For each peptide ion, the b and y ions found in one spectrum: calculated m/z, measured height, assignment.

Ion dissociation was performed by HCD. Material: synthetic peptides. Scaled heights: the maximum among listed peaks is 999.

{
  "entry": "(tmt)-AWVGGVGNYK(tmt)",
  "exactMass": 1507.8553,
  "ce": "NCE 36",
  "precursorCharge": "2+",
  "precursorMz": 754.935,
  "masses": [301.207, 376.276, 487.287, 539.339, 586.355, 643.377, 653.382, 700.398, 710.403, 799.466, 809.472, 856.488, 866.493, 923.515, 970.531, 1022.583, 1133.594, 1208.662],
  "heights": [869, 440, 889, 250, 549, 210, 130, 290, 579, 230, 120, 80, 260, 999, 190, 460, 80, 350],
  "ion": ["b1", "y1", "b2", "y2", "b3", "b4", "y3", "b5", "y4", "b6", "y5", "b7", "y6", "y7", "b8", "y8", "b9", "y9"]
}

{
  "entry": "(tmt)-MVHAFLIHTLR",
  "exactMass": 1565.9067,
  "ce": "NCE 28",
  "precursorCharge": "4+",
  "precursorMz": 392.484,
  "masses": [175.119, 263.658, 288.203, 299.173, 320.200, 334.691, 361.211, 369.886, 376.742, 389.251, 393.562, 408.225, 427.244, 450.277, 460.279, 464.767, 464.939, 485.795, 521.309, 526.310, 554.325, 597.338, 639.394, 668.375, 752.478, 815.444, 899.546, 928.528, 970.583, 1041.612],
  "heights": [210, 342, 184, 723, 66, 789, 368, 79, 105, 907, 79, 959, 26, 145, 999, 539, 13, 158, 53, 565, 53, 79, 263, 66, 131, 39, 26, 26, 13, 13],
  "ion": ["y1", "y4^2", "y2", "b3^2", "y5^2", "b4^2", "b1", "y9^3", "y6^2", "y3", "b8^3", "b5^2", "b9^3", "y7^2", "b2", "b6^2", "b10^3", "y8^2", "b7^2", "y4", "y9^2", "b3", "y5", "b4", "y6", "b5", "y7", "b6", "y8", "b7"]
}

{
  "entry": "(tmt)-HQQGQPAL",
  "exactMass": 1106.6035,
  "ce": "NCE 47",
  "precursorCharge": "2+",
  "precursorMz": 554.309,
  "masses": [132.102, 203.139, 300.192, 340.688, 367.229, 404.717, 495.288, 623.346, 680.368, 808.426],
  "heights": [70, 150, 210, 420, 999, 50, 500, 290, 310, 120],
  "ion": ["y1", "y2", "y3", "b4^2", "b1", "b5^2", "b2", "b3", "b4", "b5"]
}

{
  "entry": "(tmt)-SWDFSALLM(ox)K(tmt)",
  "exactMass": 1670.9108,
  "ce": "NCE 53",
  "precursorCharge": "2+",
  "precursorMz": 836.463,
  "masses": [317.202, 376.276, 503.282, 618.308, 765.377, 852.409, 923.446, 1036.530],
  "heights": [729, 210, 170, 999, 200, 250, 100, 20],
  "ion": ["b1", "y1", "b2", "b3", "b4", "b5", "b6", "b7"]
}

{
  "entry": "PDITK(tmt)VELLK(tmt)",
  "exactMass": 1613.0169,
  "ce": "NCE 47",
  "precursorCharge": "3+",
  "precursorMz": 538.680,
  "masses": [213.087, 326.171, 376.276, 392.742, 427.219, 489.360, 594.410, 602.444, 644.934, 701.476, 731.486, 784.477, 830.555],
  "heights": [999, 80, 480, 60, 20, 280, 40, 180, 30, 10, 100, 10, 50],
  "ion": ["b2", "b3", "y1", "b5^2", "b4", "y2", "y6^2", "y3", "y7^2", "y8^2", "y4", "b5", "y5"]
}

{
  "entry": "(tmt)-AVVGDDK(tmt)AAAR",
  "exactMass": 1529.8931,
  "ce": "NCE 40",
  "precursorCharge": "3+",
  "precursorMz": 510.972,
  "masses": [175.119, 246.156, 301.207, 317.193, 373.248, 388.230, 400.276, 430.761, 499.344, 566.320, 572.342, 607.861, 615.854, 643.379, 671.393, 678.898, 786.419],
  "heights": [999, 110, 380, 70, 519, 60, 470, 380, 170, 160, 400, 240, 80, 240, 230, 190, 160],
  "ion": ["y1", "y2", "b1", "y3", "y5^2", "y4", "b2", "y6^2", "b3", "y9^2", "b7^2", "b8^2", "y10^2", "b9^2", "b5", "b10^2", "b6"]
}

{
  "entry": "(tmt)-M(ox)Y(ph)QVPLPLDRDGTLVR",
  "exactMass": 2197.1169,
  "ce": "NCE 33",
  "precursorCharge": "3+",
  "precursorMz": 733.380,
  "masses": [175.119, 274.187, 377.206, 387.271, 408.738, 466.251, 488.319, 522.793, 545.341, 571.320, 620.235, 627.862, 660.367, 676.388, 725.922, 748.294, 769.886, 789.952, 816.469, 827.399, 847.362, 911.467, 931.496, 962.976, 1012.510, 1057.499, 1382.663],
  "heights": [729, 30, 50, 30, 999, 60, 20, 20, 549, 599, 20, 50, 90, 689, 110, 150, 30, 40, 30, 210, 310, 100, 60, 40, 90, 90, 40],
  "ion": ["y1", "y2", "b1", "y3", "y7^2", "y8^2", "y4", "y9^2", "y5", "y10^2", "b2", "y11^2", "y6", "y12^2", "y13^2", "b3", "b10^2", "y14^2", "y7", "b11^2", "b4", "y15^2", "y8", "b14^2", "b15^2", "b6", "b9"]
}

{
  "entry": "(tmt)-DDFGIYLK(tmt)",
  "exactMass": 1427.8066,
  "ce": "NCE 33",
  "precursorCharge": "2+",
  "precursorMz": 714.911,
  "masses": [345.197, 376.276, 460.224, 489.360, 607.292, 652.423, 664.314, 765.507, 777.398, 822.529, 940.461, 969.597, 1053.545, 1084.624],
  "heights": [330, 549, 999, 290, 210, 440, 250, 90, 380, 220, 240, 380, 160, 150],
  "ion": ["b1", "y1", "b2", "y2", "b3", "y3", "b4", "y4", "b5", "y5", "b6", "y6", "b7", "y7"]
}

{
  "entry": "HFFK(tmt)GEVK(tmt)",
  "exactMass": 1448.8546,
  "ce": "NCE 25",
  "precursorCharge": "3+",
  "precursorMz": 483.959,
  "masses": [285.135, 376.276, 395.234, 423.745, 432.203, 475.344, 488.266, 509.837, 537.800, 583.371, 604.387, 656.905, 661.408],
  "heights": [480, 140, 90, 30, 20, 80, 90, 160, 40, 999, 20, 559, 80],
  "ion": ["b2", "y1", "b4^2", "b5^2", "b3", "y2", "b6^2", "y5^2", "b7^2", "y6^2", "y3", "y7^2", "y4"]
}